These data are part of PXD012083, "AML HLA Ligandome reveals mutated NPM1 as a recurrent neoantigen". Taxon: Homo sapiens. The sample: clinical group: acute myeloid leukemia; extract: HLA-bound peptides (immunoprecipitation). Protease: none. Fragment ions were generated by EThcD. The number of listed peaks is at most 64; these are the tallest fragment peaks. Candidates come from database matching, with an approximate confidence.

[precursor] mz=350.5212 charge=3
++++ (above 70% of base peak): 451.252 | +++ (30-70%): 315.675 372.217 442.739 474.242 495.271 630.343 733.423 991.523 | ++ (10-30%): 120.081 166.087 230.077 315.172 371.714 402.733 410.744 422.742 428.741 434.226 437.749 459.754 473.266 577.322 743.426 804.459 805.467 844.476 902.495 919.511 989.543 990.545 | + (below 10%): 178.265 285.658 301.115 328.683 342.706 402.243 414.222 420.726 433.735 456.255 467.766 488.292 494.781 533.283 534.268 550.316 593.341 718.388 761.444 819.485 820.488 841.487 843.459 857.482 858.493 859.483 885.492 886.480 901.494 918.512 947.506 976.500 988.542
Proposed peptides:
- DNARRLTGF (prob. 0.99)
PTMs: none; Elemental formula: C44H72N16O14; Calculated mass: 1048.5414 Da; Precursor mass error: +0.4 ppm; Explained intensity: 63%; Protein match: Glutamine synthetase (GLUL, P15104); Residues: 295-303; Species: Homo sapiens; Observed mass: 1048.542 Da; Order not fixed by the main ion series: none
Assigned peaks: c8²⁺ at 451.252, c5²⁺ at 315.675, c5 at 630.343, c4 at 474.242, b8²⁺ at 442.739, z6 at 733.423, c6²⁺ at 372.217, F immonium at 120.081, z7²⁺ at 402.733, z5 at 577.322, z8²⁺ at 459.754, z7+H at 805.467, c7²⁺ at 422.742, c6 at 743.426, z7 at 804.459, b2 at 230.077, z8+H at 919.511, y7²⁺ at 410.744, c7 at 844.476, y1 at 166.087, b8-NH3²⁺ at 434.226, c8 at 901.494, b3 at 301.115, y8²⁺ at 467.766, z8 at 918.512, b8-H2O²⁺ at 433.735, y5 at 593.341